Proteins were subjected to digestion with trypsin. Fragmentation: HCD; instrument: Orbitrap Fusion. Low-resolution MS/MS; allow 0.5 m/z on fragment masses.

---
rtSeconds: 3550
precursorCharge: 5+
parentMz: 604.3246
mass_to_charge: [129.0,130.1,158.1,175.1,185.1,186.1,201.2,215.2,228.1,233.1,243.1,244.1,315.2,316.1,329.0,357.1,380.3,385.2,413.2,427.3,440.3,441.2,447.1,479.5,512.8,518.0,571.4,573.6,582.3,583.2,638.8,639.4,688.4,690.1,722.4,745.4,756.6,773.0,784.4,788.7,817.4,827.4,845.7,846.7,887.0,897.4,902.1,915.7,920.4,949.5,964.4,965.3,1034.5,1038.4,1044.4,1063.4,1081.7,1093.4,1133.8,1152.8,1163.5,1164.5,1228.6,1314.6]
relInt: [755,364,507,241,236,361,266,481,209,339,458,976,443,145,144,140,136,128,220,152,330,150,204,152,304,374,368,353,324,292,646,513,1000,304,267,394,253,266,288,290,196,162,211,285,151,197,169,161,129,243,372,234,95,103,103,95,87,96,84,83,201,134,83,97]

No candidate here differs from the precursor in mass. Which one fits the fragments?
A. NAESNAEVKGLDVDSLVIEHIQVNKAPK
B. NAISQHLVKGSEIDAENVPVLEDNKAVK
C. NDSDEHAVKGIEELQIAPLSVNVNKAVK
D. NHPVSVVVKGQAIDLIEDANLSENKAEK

Choice A (NAESNAEVKGLDVDSLVIEHIQVNKAPK). Counting the matched b and y ions gives 19 for A, 2 for B, 3 for C and 5 for D.

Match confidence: 0.99
Ions assigned: [(244.1, "y2"), (315.2, "y3"), (784.4, "y7"), (1034.5, "y9"), (518.0, "y9++"), (1163.5, "y10"), (582.3, "y10++"), (638.8, "y11++"), (688.4, "y12++"), (788.7, "y14++"), (1038.4, "y19++"), (186.1, "b2"), (1228.6, "b12"), (129.0, "y1-H2O"), (756.6, "b15-H2O++"), (158.1, "a2"), (745.4, "b21+++ or y13++"), (902.1, "y25+++ or b25+++"), (1164.5, "y10 M+1")]